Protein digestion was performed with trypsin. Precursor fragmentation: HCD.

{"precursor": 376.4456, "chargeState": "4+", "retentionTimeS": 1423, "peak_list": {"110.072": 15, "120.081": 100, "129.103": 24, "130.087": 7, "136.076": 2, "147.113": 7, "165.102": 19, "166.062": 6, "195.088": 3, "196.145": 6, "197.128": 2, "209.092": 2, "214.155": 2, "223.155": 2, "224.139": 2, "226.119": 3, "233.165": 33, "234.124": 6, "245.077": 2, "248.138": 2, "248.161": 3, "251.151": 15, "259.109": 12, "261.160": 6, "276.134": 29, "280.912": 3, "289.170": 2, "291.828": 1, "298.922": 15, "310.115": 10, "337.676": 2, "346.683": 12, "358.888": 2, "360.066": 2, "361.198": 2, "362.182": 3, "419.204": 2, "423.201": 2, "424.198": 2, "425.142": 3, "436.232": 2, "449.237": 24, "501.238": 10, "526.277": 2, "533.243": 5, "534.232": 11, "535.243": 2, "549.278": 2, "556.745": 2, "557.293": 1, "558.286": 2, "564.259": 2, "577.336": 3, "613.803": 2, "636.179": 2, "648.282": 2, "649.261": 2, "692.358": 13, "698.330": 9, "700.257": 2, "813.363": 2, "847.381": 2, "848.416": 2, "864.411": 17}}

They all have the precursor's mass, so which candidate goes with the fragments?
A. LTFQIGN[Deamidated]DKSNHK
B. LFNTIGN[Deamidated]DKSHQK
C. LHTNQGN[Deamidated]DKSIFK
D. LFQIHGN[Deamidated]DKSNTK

The answer is D. Matched b and y fragment ions: 1 for A, 2 for B, 2 for C and 11 for D.

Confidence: firm
Labelled peaks: 120.081 [imm(F)]; 233.165 [a2]; 276.134 [int(FQ)]; 129.103 [y1-H2O]; 449.237 [y4]; 864.411 [y8]; 110.072 [imm(H)]; 251.151 [int(IH)]; 692.358 [y6]; 346.683 [y6²⁺]; 310.115 [int(HGN[Deamidated])]; 501.238 [y9²⁺]; 130.087 [y1-NH3]; 147.113 [y1]; 261.160 [b2]; 248.161 [y2]; 195.088 [int(HG)]; 577.336 [y5]; 425.142 [int(HGN[Deamidated]D)]; 847.381 [y8-NH3]; 337.676 [y6-H2O²⁺]; 223.155 [int(IH-CO)]; 424.198 [y8-NH3²⁺]; 436.232 [int(QIHG)]; 419.204 [b11³⁺]; 289.170 [y5²⁺]; 423.201 [int(IHGN[Deamidated])]; 248.138 [int(FQ-CO)]; 526.277 [int(FQIH)]